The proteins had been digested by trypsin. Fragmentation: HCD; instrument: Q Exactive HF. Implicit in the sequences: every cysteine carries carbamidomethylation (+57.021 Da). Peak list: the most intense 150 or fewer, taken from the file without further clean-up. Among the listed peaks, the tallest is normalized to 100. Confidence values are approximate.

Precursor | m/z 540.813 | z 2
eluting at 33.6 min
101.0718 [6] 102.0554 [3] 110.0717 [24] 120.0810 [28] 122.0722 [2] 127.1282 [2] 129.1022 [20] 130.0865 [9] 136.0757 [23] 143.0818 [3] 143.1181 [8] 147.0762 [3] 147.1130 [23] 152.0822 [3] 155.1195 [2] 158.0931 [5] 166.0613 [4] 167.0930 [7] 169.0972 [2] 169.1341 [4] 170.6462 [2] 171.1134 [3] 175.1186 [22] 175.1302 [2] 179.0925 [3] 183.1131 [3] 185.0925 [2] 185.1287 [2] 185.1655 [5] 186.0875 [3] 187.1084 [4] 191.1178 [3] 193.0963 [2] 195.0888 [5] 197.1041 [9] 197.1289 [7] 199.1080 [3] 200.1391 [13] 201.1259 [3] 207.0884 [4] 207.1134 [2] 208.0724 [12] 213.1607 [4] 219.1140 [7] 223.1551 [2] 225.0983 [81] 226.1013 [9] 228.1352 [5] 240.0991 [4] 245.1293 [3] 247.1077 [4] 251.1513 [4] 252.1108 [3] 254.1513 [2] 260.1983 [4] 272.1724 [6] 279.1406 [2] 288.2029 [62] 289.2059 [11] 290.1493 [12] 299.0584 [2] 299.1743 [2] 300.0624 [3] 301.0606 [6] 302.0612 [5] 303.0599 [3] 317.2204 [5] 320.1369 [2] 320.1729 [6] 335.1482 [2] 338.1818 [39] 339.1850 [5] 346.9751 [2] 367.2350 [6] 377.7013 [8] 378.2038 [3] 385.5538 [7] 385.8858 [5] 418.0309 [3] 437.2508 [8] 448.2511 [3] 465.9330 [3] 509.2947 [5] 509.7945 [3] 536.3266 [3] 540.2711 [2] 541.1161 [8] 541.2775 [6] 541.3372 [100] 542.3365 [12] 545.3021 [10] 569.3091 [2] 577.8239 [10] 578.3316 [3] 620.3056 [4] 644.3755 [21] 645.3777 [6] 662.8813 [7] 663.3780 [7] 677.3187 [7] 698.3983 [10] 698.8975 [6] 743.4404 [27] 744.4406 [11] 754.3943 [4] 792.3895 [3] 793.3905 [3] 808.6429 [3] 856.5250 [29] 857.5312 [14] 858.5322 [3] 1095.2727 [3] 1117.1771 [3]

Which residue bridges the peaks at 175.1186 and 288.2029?
The gap is 113.0843, which matches leucine or isoleucine (L/I), residue mass 113.0841.

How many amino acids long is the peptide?
10 amino acid residues.

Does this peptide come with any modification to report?
No, none.

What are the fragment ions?
y1 +R	175.1186
y2 +L	288.2029
y5 +AAD	545.3021
y6 +V	644.3755
y7 +V	743.4404
y8 +L	856.5250
b2 +SH	225.0983
b3 +L	338.1818
b4 +V	437.2508
y1-NH3	158.0931
b2-H2O	207.0884
b3-H2O	320.1729
a2	197.1041
int AA	143.0818
int VA-CO	143.1181
int VA	171.1134
int LV-CO	185.1655
int LV	213.1607
int HL-CO	223.1551
int HL	251.1513
Imm-H	110.0717
b2 13C	226.1013
y2 13C	289.2059
b3 13C	339.1850
y6 13C	645.3777
y7 13C	744.4406
y8 13C	857.5312
y8 13C2	858.5322

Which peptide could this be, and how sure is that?
SHLVVAADLR
How sure: near certain

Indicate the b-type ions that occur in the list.
b2, b3 and b4.